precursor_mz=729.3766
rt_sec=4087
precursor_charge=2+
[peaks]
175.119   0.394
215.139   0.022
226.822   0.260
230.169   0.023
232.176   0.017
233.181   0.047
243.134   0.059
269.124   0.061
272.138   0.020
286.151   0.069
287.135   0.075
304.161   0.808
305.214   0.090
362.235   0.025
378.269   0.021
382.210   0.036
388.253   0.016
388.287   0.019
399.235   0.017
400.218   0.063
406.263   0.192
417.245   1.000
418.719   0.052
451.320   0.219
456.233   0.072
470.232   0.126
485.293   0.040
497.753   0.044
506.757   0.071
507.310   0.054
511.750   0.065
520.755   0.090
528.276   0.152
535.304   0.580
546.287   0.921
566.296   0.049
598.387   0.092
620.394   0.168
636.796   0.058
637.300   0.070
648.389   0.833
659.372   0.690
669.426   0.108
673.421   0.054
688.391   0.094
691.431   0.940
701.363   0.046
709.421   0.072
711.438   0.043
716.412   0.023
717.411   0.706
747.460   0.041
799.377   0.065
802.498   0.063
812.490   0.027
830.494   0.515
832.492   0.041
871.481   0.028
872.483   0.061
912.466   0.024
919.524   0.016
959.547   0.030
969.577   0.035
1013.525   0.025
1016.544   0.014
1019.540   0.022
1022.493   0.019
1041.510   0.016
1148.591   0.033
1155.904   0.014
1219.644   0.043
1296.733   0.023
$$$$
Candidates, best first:
- [TMTpro]-TEIC[Trioxidation]LELER [highly likely]
Mods: a TMTpro tag on the N-terminus and trioxidation on C4
Formula: C54[13C]7H105N13[15N]2O23S
Error: -1.2 ppm
Intensity explained: 57%
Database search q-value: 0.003
Protein match: Glutamine synthetase (glnA, Q6MR33)
Location: 194-202
Protein's organism: Bdellovibrio bacteriovorus
Neutral mass: 1456.739 Da
Order not shown by the fragments: none
Labelled peaks: 175.12 = y1; 215.14 = EI-CO internal; 243.13 = EI internal; 286.15 = y2-H2O; 287.14 = y2-NH3; 304.16 = y2; 305.21 = cleaved tag; 378.27 = a1; 399.24 = y3-H2O; 400.22 = y3-NH3; 406.26 = b1; 417.25 = y3; 507.31 = a2; 528.28 = y4-H2O; 535.30 = b2; 546.29 = y4; 620.39 = a3; 648.39 = b3; 659.37 = y5; 799.38 = b4; 912.47 = b5; 1041.51 = b6

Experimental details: The protease here was trypsin. Which instrument? Orbitrap Fusion Lumos.